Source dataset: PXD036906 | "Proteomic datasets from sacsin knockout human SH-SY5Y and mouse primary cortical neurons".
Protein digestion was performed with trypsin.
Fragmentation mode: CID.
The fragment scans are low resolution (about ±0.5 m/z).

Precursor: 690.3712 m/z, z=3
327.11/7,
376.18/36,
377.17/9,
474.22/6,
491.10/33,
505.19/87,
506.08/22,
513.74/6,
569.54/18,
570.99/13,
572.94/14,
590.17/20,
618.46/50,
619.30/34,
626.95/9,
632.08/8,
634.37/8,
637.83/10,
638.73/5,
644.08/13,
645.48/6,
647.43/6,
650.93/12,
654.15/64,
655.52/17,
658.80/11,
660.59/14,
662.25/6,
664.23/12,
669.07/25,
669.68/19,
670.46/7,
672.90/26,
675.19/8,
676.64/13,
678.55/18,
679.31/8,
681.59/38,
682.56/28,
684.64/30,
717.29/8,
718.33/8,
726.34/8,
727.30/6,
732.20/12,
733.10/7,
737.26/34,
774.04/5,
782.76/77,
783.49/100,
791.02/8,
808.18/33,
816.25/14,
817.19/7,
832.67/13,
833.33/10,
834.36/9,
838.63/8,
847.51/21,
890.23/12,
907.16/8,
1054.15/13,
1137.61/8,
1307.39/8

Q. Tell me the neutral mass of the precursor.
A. With 1.00728 as the proton mass, (m/z − 1.00728) × 3 = 2068.092 Da.

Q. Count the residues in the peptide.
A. 13 residues.

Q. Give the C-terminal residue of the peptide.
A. The residue is lysine (K).

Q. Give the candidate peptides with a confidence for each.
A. [TMT6plex]-IQMYDEQVTNLEK[TMT6plex]
ID confidence: almost certain, 98%

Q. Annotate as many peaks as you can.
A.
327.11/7 [?],
376.18/36 [y1],
377.17/9 [y1+i],
474.22/6 [?],
491.10/33 [?],
505.19/87 [y2 or b6^2],
506.08/22 [?],
513.74/6 [?],
569.54/18 [b7^2],
570.99/13 [?],
572.94/14 [?],
590.17/20 [?],
618.46/50 [y3],
619.30/34 [?],
626.95/9 [?],
632.08/8 [?],
634.37/8 [?],
637.83/10 [?],
638.73/5 [?],
644.08/13 [?],
645.48/6 [?],
647.43/6 [?],
650.93/12 [?],
654.15/64 [?],
655.52/17 [?],
658.80/11 [?],
660.59/14 [?],
662.25/6 [?],
664.23/12 [?],
669.07/25 [?],
669.68/19 [b9^2],
670.46/7 [?],
672.90/26 [?],
675.19/8 [?],
676.64/13 [?],
678.55/18 [?],
679.31/8 [?],
681.59/38 [?],
682.56/28 [?],
684.64/30 [precursor-H2O^3],
717.29/8 [b10-H2O^2],
718.33/8 [?],
726.34/8 [b10^2],
727.30/6 [?],
732.20/12 [y4],
733.10/7 [y4+i],
737.26/34 [?],
774.04/5 [b11-H2O^2],
782.76/77 [b11^2],
783.49/100 [?],
791.02/8 [y11-H2O^2],
808.18/33 [?],
816.25/14 [?],
817.19/7 [?],
832.67/13 [?],
833.33/10 [y5],
834.36/9 [?],
838.63/8 [b12-H2O^2],
847.51/21 [b12^2],
890.23/12 [?],
907.16/8 [?],
1054.15/13 [?],
1137.61/8 [b7],
1307.39/8 [?]

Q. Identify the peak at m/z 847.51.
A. The annotation at m/z 847.51 is b12^2, which stands for the first 12 residues (IQMYDEQVTNLE), charge 2+.

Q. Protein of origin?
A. Protein bicaudal D homolog 1 (Bicd1, Q8BR07), residues 459 to 471.

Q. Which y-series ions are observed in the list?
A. y1, y3, y4 and y5.